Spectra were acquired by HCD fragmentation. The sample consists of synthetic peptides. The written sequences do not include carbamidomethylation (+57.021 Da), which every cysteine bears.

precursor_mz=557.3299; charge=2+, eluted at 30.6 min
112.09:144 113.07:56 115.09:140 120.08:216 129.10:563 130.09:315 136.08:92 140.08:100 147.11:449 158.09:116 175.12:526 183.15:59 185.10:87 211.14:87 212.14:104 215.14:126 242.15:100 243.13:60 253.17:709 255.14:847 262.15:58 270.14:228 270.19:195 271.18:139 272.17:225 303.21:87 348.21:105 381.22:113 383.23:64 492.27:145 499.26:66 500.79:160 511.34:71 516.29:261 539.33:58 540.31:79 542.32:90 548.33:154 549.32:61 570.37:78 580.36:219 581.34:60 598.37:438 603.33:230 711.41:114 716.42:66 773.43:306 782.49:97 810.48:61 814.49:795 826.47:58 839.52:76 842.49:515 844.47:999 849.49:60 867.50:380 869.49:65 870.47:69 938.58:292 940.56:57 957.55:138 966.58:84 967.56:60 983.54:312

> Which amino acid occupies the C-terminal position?
Arginine [R].

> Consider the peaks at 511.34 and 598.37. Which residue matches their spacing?
The gap comes to 87.03. The residue that fits is serine (S), residue mass 87.03.

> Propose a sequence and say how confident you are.
IRAGLSPFPR - 0.99

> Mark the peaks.
y1 = 175.12; y2 = 272.17; y4 = 516.29; y5 = 603.33; y6 = 716.42; y7 = 773.43; y8 = 844.47; y9++ = 500.79; b2 = 270.19; b5 = 511.34; b6 = 598.37; b7++ = 348.21; b8 = 842.49; y1-NH3 = 158.09; y2-NH3 = 255.14; y4-NH3 = 499.26; y8-H2O = 826.47; y9-NH3 = 983.54; y9-NH3++ = 492.27; b2-NH3 = 253.17; b4-NH3 = 381.22; b6-H2O = 580.36; b6-NH3 = 581.34; a6 = 570.37; a8 = 814.49; p-H2O++ = 548.33; int(AGL) = 242.15; immonium R-NH3 = 112.09; immonium F = 120.08
Likely interfering peptide: EQLRLAVGVK (2+), giving y1 = 147.11; y3 = 303.21; b6 = 711.41; b7 = 810.48; b8 = 867.50; b9 = 966.58